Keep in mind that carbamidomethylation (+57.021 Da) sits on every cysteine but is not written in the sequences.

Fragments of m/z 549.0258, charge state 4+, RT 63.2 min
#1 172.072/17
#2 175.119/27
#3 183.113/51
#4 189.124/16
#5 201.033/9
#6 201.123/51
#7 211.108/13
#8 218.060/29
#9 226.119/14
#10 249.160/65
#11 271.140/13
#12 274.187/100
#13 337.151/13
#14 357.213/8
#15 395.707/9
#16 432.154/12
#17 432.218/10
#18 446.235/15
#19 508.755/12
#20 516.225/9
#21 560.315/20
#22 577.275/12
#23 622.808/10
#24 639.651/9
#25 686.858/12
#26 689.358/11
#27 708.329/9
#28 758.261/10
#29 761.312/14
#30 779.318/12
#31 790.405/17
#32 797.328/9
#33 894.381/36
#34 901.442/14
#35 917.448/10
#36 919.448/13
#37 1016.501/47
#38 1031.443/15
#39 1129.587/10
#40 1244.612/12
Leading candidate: YLGCVDIKDLPETEKQER - 0.99
Modified residues: only the fixed ones
Elemental formula: C94H153N25O33S
Precursor mass error: -1.9 ppm
Share of listed intensity explained: 40%
Cleavages seen: 11 of 17
Protein match: 26S proteasome non-ATPase regulatory subunit 13 (psmd13, A0A8C4I254)
Protein positions: 181-198
Organism: Dicentrarchus labrax
Observed mass: 2192.074 Da
Order taken from the database: Y1-L2, G3-I7, Q16-E17
Explained peaks:
y1 175.119
a2 249.160
internal DIK 357.213
y6^2 395.707
internal GCVD 432.154
y3 432.218
y8^2 508.755
y4 560.315
y10^2 622.808
y16^3 639.651
y11^2 686.858
y5 689.358
y6 790.405
y7-18 901.442
y7 919.448
y8 1016.501
y9 1129.587
y10 1244.612

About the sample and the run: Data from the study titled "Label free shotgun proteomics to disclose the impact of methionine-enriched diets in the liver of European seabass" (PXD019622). The sample derives from Dicentrarchus labrax. Sample details: material: liver; time: 85 days of feeding. The proteins were cleaved with trypsin. Note that the instrument was Q Exactive.